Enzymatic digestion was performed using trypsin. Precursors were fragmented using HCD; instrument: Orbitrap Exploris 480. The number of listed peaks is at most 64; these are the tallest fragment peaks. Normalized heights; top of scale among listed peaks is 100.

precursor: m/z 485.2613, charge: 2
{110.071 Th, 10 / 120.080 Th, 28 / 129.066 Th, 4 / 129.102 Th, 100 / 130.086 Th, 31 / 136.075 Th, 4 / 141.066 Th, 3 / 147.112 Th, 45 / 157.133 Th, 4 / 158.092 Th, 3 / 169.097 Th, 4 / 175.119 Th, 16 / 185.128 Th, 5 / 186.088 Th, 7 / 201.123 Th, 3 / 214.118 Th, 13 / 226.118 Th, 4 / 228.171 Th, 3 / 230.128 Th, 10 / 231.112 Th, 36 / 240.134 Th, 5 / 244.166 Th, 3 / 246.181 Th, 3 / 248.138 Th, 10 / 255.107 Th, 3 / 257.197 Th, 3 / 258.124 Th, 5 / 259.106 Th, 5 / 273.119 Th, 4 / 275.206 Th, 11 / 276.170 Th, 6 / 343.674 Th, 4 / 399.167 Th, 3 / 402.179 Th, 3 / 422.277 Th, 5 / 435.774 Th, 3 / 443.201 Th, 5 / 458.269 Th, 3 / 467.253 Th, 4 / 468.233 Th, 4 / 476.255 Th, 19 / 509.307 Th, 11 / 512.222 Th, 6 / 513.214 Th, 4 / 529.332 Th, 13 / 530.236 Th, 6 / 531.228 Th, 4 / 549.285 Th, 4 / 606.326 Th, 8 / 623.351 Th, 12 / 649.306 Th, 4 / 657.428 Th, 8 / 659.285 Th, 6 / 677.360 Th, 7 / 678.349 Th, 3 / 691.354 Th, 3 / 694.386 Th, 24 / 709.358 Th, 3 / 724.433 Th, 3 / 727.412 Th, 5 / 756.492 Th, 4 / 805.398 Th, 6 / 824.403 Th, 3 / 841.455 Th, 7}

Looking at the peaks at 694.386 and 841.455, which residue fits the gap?
Gap: 147.069 | Match: phenylalanine (F) | Residue mass: 147.068

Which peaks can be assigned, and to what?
{"y1": 147.112, "y2": 275.206, "y3": 422.277, "y4": 509.307, "y5": 623.351, "y6": 694.386, "y7": 841.455, "y1-H2O": 129.102, "y1-NH3": 130.086, "y2-H2O": 257.197, "y5-NH3": 606.326, "y6-NH3": 677.360, "b2-H2O": 258.124, "b2-NH3": 259.106, "b4-H2O": 443.201, "b5-H2O": 530.236, "b7-H2O": 805.398, "a2": 248.138, "parent-H2O 2+": 476.255, "internal AN-CO": 158.092, "internal AN": 186.088, "internal ANS-H2O": 255.107, "internal ANS": 273.119, "internal FK": 276.170, "imm F": 120.080}

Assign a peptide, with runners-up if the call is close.
#1 QFANSFKK: 99%